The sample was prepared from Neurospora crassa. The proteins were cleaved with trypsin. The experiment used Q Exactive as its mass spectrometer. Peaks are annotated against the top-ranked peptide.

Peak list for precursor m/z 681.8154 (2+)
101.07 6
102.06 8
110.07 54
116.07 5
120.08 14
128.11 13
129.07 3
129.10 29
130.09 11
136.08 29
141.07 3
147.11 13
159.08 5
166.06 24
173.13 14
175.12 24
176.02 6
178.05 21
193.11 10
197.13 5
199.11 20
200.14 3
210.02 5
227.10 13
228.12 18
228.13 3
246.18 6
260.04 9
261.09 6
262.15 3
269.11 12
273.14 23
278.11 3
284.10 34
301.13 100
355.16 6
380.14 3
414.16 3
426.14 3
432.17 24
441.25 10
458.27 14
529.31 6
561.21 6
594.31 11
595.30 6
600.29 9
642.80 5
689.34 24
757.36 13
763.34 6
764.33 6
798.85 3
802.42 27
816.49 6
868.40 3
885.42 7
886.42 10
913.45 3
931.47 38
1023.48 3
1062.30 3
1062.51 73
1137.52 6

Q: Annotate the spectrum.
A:
175.12 → y1 +R
262.15 → y2 +S
458.27 → y4 +PV
529.31 → y5 +A
689.34 → y6 +C(cam)
802.42 → y7 +I
931.47 → y8 +E
1062.51 → y9 +M
600.29 → y10++ +H
301.13 → b2 +YH
432.17 → b3 +M
561.21 → b4 +E
441.25 → y4-NH3
414.16 → b3-H2O
273.14 → a2
197.13 → internal PV
261.09 → internal ME
269.11 → internal HM
102.06 → E immonium
110.07 → H immonium
136.08 → Y immonium

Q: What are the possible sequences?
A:
1. YHMEIC(cam)APVSR, probability 99%